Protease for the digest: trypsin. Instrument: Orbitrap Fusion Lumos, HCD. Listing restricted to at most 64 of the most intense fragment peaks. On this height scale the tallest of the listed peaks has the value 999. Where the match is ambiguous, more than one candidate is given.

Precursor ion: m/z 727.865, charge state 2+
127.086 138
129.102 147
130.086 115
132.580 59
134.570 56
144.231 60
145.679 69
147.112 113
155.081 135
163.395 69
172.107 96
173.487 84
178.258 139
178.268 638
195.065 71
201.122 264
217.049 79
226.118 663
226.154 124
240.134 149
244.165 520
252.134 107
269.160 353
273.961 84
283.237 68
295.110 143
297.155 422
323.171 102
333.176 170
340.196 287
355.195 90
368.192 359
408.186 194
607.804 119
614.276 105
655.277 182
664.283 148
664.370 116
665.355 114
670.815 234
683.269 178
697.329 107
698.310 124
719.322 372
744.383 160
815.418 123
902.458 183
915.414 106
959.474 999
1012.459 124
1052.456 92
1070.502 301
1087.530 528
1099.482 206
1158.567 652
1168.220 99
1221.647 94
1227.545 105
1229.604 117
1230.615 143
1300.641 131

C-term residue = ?
K, that is, lysine.

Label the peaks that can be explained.
147.11 (y1) | 244.17 (y2) | 744.38 (y7) | 815.42 (y8) | 902.46 (y9) | 959.47 (y10) | 1087.53 (y11) | 1158.57 (y12) | 1229.60 (y13) | 1300.64 (y14) | 155.08 (b2) | 226.12 (b3) | 297.16 (b4) | 368.19 (b5) | 129.10 (y1-H2O) | 130.09 (y1-NH3) | 226.15 (y2-H2O) | 355.20 (y3-H2O) | 1070.50 (y11-NH3) | 127.09 (a2) | 269.16 (a4) | 340.20 (a5) | 240.13 (internal PAA) | 1230.62 (y13 iso1)

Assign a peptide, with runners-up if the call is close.
GPAAAQGSATAQAEPK
Estimated probability: 99%

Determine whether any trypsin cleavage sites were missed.
No site was missed.

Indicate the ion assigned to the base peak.
m/z 959.474, ion y10, the last 10 residues (GSATAQAEPK), charge 1+.